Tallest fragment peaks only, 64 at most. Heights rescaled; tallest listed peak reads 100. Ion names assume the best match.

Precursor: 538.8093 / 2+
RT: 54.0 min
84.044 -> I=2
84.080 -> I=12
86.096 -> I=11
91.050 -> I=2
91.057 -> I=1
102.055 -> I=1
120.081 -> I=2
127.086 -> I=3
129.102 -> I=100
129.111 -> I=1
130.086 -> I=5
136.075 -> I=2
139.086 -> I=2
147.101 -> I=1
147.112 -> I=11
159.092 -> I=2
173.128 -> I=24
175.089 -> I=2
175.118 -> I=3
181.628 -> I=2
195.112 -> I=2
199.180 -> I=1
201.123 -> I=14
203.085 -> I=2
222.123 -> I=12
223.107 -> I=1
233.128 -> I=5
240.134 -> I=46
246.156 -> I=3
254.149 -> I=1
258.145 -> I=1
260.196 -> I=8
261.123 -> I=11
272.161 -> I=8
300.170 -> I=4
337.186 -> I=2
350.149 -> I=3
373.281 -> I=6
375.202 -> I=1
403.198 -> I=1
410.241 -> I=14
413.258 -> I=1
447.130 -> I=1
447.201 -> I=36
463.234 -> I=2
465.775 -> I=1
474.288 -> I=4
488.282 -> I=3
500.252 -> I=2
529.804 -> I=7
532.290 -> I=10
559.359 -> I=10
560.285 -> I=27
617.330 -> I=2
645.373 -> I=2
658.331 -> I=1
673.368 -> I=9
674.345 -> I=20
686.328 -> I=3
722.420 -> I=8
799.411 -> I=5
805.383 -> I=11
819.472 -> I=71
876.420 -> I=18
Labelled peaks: 147.112 (y1+) | 260.196 (y2+) | 373.281 (y3+) | 559.359 (y4+) | 722.420 (y5+) | 819.472 (y6+) | 410.241 (y6++) | 474.288 (y7++) | 258.145 (b2+) | 129.102 (y1-H2O+) | 130.086 (y1-NH3+) | 465.775 (y7-NH3++) | 240.134 (b2-H2O+) | 337.186 (b3-H2O+) | 500.252 (b4-H2O+) | 686.328 (b5-H2O+) | 799.411 (b6-H2O+) | 102.055 (a1+) | 529.804 (parent-H2O++) | 447.201 (PYW internal) | 463.234 (YWI internal) | 560.285 (PYWI internal) | 673.368 (PYWII internal) | 84.044 (imm. E-H2O) | 84.080 (imm. K-NH3) | 86.096 (imm. L/I) | 136.075 (imm. Y) | 159.092 (imm. W)
Top hit: EKPYWIIK 0.99
Modifications: none
Monoisotopic mass: 1075.6066 Da
Precursor error: -2.4 ppm
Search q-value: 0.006
Stretches of unproven order: none
Probably mixed in: SLAMGELEAR (2+), giving 175.118 (y1+) | 201.123 (b2+) | 246.156 (y2+) | 272.161 (b3+) | 403.198 (b4+) | 488.282 (y4+) | 674.345 (y6+) | 805.383 (y7+) | 876.420 (y8+)

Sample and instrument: The sample derives from Arabidopsis thaliana. The sample: genotype: DCS2 overexpression (YFP tag); treatment: immunoprecipitation bait DCS2 (YFP tag). The digestion used trypsin. Acquisition: HCD on Orbitrap Fusion.